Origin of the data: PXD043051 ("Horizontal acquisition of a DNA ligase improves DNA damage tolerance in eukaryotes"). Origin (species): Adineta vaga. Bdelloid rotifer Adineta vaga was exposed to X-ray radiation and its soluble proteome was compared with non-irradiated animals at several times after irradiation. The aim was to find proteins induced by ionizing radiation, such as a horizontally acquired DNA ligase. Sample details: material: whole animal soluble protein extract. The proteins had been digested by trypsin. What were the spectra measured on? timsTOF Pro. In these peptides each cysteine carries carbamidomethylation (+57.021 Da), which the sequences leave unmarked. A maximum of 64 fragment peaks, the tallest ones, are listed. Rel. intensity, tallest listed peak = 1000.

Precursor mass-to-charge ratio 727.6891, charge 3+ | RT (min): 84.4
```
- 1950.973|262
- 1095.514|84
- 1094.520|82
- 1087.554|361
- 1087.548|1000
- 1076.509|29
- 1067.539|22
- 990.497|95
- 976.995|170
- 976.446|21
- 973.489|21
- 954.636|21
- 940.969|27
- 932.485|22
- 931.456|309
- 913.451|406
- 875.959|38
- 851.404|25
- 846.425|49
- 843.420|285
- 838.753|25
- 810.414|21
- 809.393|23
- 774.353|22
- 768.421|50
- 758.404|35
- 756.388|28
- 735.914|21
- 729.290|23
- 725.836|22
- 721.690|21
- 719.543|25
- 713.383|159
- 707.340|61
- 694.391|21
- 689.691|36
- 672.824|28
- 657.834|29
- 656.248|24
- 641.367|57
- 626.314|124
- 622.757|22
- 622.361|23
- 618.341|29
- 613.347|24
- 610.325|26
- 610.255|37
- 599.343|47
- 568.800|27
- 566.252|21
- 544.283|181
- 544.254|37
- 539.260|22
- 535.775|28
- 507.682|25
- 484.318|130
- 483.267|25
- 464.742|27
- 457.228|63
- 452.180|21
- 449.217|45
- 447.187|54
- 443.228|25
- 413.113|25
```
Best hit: KLEIDNMSYPFSDFLYAK (99%)
Modified residues: none
Precursor mass error: -2.1 ppm
Neutral mass: 2180.045 Da
Residues whose order the peaks leave open: K1-I4, M7-S8, F14-K18
Marked peaks:
* 447.187 = internal PFSD
* 457.228 = b8-H2O(2+)
* 484.318 = b4
* 544.283 = y9(2+)
* 599.343 = b5
* 641.367 = y5
* 707.340 = internal PFSDFL
* 713.383 = b6
* 721.690 = prec-H2O(3+)
* 725.836 = y12-H2O(2+)
* 756.388 = y6
* 843.420 = y7
* 913.451 = b8-H2O
* 931.456 = b8
* 990.497 = y8
* 1076.509 = b9-H2O
* 1087.548 = y9
* 1094.520 = b9
* 1095.514 = b9+i